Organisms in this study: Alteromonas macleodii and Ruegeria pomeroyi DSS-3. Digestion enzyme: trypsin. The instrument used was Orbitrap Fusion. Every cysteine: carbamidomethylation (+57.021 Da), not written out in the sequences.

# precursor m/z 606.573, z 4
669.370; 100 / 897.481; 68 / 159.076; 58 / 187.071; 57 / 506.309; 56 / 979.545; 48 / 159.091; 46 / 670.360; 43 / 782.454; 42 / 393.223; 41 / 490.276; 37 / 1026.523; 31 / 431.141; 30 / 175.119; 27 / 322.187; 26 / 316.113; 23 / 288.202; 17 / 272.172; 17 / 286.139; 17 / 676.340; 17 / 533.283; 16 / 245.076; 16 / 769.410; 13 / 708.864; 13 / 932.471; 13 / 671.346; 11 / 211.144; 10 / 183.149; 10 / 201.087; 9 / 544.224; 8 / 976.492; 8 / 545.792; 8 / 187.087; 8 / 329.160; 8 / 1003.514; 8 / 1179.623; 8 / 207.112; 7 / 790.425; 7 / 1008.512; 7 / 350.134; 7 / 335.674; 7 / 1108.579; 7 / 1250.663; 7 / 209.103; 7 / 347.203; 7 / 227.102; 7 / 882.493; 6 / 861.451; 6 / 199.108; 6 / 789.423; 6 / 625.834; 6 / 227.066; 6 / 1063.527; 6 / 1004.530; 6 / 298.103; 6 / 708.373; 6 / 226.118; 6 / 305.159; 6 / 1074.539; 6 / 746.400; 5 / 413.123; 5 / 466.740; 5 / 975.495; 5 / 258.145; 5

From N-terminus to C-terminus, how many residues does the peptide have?
It has 23 residues.

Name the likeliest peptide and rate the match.
AAWLAHPQGAAVAAEPLVHWATR (high)

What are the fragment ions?
imm W (159.091) | y_1 (175.119) | internal-LAH (322.187) | b_3 (329.160) | y_5²⁺ (335.674) | y_3 (347.203) | b_9²⁺ (466.740) | y_8²⁺ (490.276) | y_4 (533.283) | y_9-H2O²⁺ (545.792) | y_11²⁺ (625.834) | y_14²⁺ (746.400) | y_6 (769.410) | y_7 (882.493) | b_9 (932.471) | y_8 (979.545) | b_10 (1003.514) | b_11 (1074.539) | y_9 (1108.579) | y_10 (1179.623) | y_11 (1250.663)

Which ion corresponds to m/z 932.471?
m/z 932.471 is due to b_9, that is, the first 9 residues (AAWLAHPQG), charge 1+.

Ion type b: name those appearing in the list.
b3, b9, b10 and b11.

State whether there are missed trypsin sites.
It has none.